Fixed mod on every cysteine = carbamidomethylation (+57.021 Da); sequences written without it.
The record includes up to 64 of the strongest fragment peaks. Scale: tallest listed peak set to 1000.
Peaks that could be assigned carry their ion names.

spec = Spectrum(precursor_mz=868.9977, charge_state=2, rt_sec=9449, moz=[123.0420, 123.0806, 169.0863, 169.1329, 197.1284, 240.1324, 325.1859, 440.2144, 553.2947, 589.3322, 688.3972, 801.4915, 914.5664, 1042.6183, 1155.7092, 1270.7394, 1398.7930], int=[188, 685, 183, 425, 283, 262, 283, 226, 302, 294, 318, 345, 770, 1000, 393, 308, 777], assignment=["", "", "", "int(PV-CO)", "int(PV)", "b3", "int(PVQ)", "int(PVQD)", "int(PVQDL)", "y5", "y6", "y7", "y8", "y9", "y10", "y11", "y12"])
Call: AAPVQDLQLLVELATR, very high, 99%
PTMs: none
Chemical formula: C77H133N21O24
Error: -1.4 ppm
Share of listed intensity explained: 85%
Bonds covered: 9 of 15
Source protein: Uncharacterized protein (CHLRE_16g690655v5, A0A2K3CW95)
Position in protein: 1920-1935
Organism: Chlamydomonas reinhardtii
Measured neutral mass: 1735.981 Da
Stretches of unproven order: A1-P3, E12-R16

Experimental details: The sample was obtained from Chlamydomonas reinhardtii. Sample conditions: material: soluble secretome of mating gametes; extract: SDS-PAGE gel slice, tryptic digest. Digestion of the proteins employed trypsin. Measured on Orbitrap Fusion.